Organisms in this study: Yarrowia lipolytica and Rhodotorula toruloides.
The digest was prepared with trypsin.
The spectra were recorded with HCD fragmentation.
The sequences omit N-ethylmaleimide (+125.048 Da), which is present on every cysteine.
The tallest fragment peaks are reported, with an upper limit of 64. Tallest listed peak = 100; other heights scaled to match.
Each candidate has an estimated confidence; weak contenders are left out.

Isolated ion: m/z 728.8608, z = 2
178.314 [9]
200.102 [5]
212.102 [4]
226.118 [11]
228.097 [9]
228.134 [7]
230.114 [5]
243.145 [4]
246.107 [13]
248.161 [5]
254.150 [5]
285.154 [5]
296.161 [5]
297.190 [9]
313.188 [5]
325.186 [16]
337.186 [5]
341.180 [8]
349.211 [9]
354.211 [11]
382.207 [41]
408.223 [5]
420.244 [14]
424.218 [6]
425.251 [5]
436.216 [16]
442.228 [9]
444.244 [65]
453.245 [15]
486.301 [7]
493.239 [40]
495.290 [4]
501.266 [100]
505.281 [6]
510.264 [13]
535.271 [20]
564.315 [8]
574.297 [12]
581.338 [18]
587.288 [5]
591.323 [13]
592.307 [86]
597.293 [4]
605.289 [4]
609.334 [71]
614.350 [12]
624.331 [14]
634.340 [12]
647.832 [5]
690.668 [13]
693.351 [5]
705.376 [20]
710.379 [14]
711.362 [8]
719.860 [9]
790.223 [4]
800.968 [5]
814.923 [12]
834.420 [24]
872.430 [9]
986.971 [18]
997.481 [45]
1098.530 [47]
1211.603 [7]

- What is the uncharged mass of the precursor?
  M = (m/z − 1.00728) × 2 = 1455.707 Da.

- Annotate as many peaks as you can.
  [(1098.53, "y10"), (997.48, "y9"), (834.42, "y8"), (535.27, "y5"), (705.38, "y7"), (420.24, "y4"), (246.11, "b3"), (634.34, "y6"), (442.23, "b5-H2O"), (349.21, "y3"), (719.86, "precursor-H2O++"), (228.10, "b3-H2O"), (341.18, "b4-H2O"), (1211.60, "y11"), (248.16, "y2"), (647.83, "y12-H2O++"), (605.29, "b6-H2O")]

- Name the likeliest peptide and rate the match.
  SGTLTYEAVDATTK - 99%

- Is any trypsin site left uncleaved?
  None present.

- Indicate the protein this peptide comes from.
  Succinate--CoA ligase [ADP-forming] subunit alpha, mitochondrial (Rt10032_c07g3128, A0A511KFG5, Rhodotorula toruloides), residues 371 to 384; it is shared, with other genes numbering 3.

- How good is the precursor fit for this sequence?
  The theoretical m/z is 728.8619, which gives an error of -1.5 ppm.

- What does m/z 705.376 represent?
  m/z 705.376 is due to y7, that is, the last 7 residues (AVDATTK), charge 1+.